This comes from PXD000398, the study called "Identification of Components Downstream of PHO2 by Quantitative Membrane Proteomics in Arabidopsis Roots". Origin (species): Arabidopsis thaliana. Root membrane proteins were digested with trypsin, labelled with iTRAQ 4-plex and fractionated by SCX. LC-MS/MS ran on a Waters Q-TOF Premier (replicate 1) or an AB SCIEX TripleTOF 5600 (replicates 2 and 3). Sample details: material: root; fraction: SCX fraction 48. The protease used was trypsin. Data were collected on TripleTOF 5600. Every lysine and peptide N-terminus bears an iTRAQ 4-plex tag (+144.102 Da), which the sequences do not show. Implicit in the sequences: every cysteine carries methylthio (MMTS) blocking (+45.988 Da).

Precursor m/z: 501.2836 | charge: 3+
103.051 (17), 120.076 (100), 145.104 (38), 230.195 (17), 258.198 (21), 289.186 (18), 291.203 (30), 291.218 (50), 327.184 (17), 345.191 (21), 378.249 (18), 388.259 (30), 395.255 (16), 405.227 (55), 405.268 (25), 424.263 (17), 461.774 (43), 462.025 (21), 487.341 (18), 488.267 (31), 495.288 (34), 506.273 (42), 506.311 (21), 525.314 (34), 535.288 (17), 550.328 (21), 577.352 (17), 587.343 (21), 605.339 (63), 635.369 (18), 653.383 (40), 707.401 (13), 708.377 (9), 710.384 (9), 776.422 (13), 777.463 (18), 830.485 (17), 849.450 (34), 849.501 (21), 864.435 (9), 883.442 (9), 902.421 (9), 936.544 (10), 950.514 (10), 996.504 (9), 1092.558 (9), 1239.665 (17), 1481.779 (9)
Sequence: IM(ox)TVPFFTNK
ID confidence: near certain, 99%
Theoretical neutral mass: 1500.8254 Da | Error: +2.4 ppm | Measured neutral mass: 1500.829 Da
What each peak is: 291.218 -> y1; 506.311 -> y3; 653.383 -> y4; 258.198 -> b1; 405.227 -> b2; 506.273 -> b3; 605.339 -> b4; 849.450 -> b6; 635.369 -> y4-H2O; 488.267 -> b3-H2O; 587.343 -> b4-H2O; 230.195 -> a1; 577.352 -> a4; 495.288 -> prec-H2O^3